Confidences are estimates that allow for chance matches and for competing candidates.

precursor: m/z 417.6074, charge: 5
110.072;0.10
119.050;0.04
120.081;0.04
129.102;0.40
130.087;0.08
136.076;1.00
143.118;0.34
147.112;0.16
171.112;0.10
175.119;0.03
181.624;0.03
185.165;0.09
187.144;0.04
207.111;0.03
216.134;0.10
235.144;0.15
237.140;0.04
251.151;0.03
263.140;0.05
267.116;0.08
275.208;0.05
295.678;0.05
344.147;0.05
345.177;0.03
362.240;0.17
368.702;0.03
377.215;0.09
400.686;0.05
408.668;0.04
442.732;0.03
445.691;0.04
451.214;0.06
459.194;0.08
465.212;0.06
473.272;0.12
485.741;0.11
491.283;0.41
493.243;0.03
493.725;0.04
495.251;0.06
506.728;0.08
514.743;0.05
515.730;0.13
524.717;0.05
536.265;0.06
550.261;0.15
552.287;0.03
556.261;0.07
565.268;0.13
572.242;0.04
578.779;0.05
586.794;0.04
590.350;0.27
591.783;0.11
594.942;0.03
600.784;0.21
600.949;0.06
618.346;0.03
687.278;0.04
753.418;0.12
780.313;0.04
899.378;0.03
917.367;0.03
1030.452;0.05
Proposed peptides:
  AVIHYRDDETMYVESKK: firm, 99%
PTMs: none
Molecular formula: C91H142N24O30S
Error: -1.8 ppm
Share of listed intensity explained: 72%
Bond coverage: 11 of 16
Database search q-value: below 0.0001
Neutral mass: 2083.001 Da
Order not shown by the fragments: A1-V2, H4-D8
Interpreted peaks:
110.072;0.10 [H immonium]
119.050;0.04 [?]
120.081;0.04 [?]
129.102;0.40 [y1-18]
130.087;0.08 [y1-17]
136.076;1.00 [Y immonium]
143.118;0.34 [a2]
147.112;0.16 [y1]
171.112;0.10 [b2]
175.119;0.03 [?]
181.624;0.03 [y3^2+]
185.165;0.09 [?]
187.144;0.04 [?]
207.111;0.03 [?]
216.134;0.10 [internal SK]
235.144;0.15 [internal YV-28]
237.140;0.04 [y4-18^2+]
251.151;0.03 [internal IH]
263.140;0.05 [internal YV]
267.116;0.08 [?]
275.208;0.05 [y2]
295.678;0.05 [y5^2+]
344.147;0.05 [?]
345.177;0.03 [internal ESK]
362.240;0.17 [y3]
368.702;0.03 [y6-17^2+]
377.215;0.09 [y6^2+]
400.686;0.05 [?]
408.668;0.04 [?]
442.732;0.03 [y7^2+]
445.691;0.04 [?]
451.214;0.06 [?]
459.194;0.08 [?]
465.212;0.06 [?]
473.272;0.12 [y4-18]
485.741;0.11 [b8^2+]
491.283;0.41 [y4]
493.243;0.03 [?]
493.725;0.04 [?]
495.251;0.06 [?]
506.728;0.08 [?]
514.743;0.05 [?]
515.730;0.13 [?]
524.717;0.05 [?]
536.265;0.06 [?]
550.261;0.15 [b9^2+]
552.287;0.03 [?]
556.261;0.07 [?]
565.268;0.13 [?]
572.242;0.04 [?]
578.779;0.05 [?]
586.794;0.04 [?]
590.350;0.27 [y5]
591.783;0.11 [b10-18^2+]
594.942;0.03 [?]
600.784;0.21 [b10^2+]
600.949;0.06 [y14^3+]
618.346;0.03 [?]
687.278;0.04 [?]
753.418;0.12 [y6]
780.313;0.04 [?]
899.378;0.03 [?]
917.367;0.03 [?]
1030.452;0.05 [?]

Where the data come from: The study's record names Homo sapiens and Mus musculus. Recorded for this sample: strain: C57BL/6; material: cerebellum; genotype: wild type; extract: whole tissue lysate (8 M urea); method: Orbitrap Exploris 480. The digestion used trypsin. Spectra were acquired by HCD fragmentation.